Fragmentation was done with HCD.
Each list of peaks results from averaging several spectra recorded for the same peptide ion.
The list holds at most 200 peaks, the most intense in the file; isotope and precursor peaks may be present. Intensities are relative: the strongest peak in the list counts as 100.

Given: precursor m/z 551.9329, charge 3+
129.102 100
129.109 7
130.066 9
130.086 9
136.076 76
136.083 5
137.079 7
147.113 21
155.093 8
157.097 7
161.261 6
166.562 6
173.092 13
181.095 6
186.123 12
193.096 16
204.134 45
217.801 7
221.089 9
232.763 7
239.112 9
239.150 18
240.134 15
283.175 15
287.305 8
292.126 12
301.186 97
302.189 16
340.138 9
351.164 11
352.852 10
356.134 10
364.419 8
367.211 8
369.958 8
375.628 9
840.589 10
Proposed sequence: VGYM[+15.9949]HWYQQK[+15.9949]PGK
Match probability: 0.55
Could also be: VGYMHW[+15.9949]YQQK[+15.9949]PGK - 0.25; VGYMH[+15.9949]WYQQK[+15.9949]PGK - 0.10
Positional isomers that this scan does not fully resolve.
Peak assignments (first sequence):
mz,ion
129.10,a2
301.19,y3
136.08,imm Y
204.13,y2
147.11,y1
302.19,y3 iso1
193.10,internal GY-CO
283.18,y3-H2O
292.13,internal YQ
186.12,y2-H2O
130.09,y1-NH3
221.09,internal GY
157.10,b2
137.08,imm Y iso1